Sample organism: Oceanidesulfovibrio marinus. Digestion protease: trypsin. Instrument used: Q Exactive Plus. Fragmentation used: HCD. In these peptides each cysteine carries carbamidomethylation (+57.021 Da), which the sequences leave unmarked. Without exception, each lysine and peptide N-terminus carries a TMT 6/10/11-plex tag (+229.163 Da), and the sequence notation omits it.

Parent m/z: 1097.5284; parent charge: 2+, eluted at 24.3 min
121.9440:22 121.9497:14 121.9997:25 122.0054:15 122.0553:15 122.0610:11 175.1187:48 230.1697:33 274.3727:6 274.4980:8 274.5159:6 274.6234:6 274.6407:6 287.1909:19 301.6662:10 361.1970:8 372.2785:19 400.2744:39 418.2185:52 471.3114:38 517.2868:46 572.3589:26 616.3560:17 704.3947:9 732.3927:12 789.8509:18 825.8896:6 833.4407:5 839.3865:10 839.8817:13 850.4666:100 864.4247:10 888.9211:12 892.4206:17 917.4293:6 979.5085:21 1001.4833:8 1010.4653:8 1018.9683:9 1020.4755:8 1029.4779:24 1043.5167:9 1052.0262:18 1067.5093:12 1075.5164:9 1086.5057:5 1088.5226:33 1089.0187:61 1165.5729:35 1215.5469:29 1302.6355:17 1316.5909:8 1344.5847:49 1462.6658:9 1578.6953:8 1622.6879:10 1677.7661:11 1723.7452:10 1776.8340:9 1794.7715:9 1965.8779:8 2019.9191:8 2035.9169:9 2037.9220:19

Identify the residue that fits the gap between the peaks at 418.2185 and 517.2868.
The distance between the peaks is 99.0683, which fits the residue mass of valine (V), 99.0684.

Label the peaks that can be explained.
850.47 y7, 1089.02 prec-NH3++, 418.22 y3, 1344.58 b10, 175.12 y1, 517.29 y4, 400.27 b2, 471.31 b3, 1165.57 y10, 230.17 intact tag, 1088.52 prec-H2O++, 1215.55 b9, 572.36 b4, 1029.48 b7, 979.51 y8, 287.19 b1, 372.28 a2, 789.85 b12++, 1302.64 y11, 616.36 y5, 892.42 b6, 839.88 b13++ 13C, 732.39 b5, 888.92 b14++, 1677.77 b13, 839.39 b13++, 1622.69 y13, 864.42 a6, 1723.75 y14, 704.39 a5, 1794.77 y15, 1776.83 b14, 1462.67 y12, 361.20 y2, 2019.92 b16, 1010.47 b16++, 1316.59 a10, 1578.70 b12, 1001.48 a7, 917.43 b15++, 1086.51 b8, 833.44 y7-NH3

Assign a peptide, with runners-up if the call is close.
GLATCCHGEEPHVVGWR
Est. probability: 99%

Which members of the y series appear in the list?
y1, y2, y3, y4, y5, y7, y8, y10, y11, y12, y13, y14 and y15.

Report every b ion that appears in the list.
b1, b2, b3, b4, b5, b6, b7, b8, b9, b10, b12, b13, b14, b15 and b16.

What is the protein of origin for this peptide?
Electron transfer flavoprotein subunit alpha (E8L03_08895, A0ABX6NFP0), residues 281 to 297; it is shared, with other genes numbering 1.